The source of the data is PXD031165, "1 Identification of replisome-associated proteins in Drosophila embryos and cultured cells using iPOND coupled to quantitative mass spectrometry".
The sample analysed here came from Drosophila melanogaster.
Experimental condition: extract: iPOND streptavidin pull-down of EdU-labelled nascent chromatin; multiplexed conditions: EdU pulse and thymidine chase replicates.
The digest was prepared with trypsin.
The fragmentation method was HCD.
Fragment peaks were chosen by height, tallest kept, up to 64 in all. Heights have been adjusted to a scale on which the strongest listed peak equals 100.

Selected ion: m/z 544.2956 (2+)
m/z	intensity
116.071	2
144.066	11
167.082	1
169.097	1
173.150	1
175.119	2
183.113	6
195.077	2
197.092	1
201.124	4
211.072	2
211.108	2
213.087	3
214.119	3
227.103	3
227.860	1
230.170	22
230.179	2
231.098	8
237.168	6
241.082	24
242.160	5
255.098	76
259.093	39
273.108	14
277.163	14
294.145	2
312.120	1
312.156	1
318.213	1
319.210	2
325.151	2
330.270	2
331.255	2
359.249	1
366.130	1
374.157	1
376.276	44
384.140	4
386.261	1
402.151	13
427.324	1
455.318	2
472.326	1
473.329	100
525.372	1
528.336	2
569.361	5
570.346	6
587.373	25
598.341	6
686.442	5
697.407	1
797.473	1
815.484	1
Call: [Acetyl]-TEEVNPK[TMT6plex]
ID confidence: 99%
Mods: acetylation on the N-terminus and a TMT 6/10/11-plex tag on K7; Calculated monoisotopic mass: 1086.5760 Da; Share of listed intensity explained: 83%; Organism: Drosophila melanogaster; Neutral mass: 1086.577 Da; Stretches of unproven order: none
Marked peaks: a_1 = 116.071 | b_1 = 144.066 | VN internal = 214.119 | whole tag = 230.170 | EE-CO internal = 231.098 | EE-H2O internal = 241.082 | b_2-H2O = 255.098 | EE internal = 259.093 | b_2 = 273.108 | y_1-NH3 = 359.249 | a_3 = 374.157 | y_1 = 376.276 | b_3-H2O = 384.140 | b_3 = 402.151 | y_2-H2O = 455.318 | y_2 = 473.329 | y_3-H2O = 569.361 | y_3-NH3 = 570.346 | y_3 = 587.373 | y_4 = 686.442 | y_5-H2O = 797.473 | y_5 = 815.484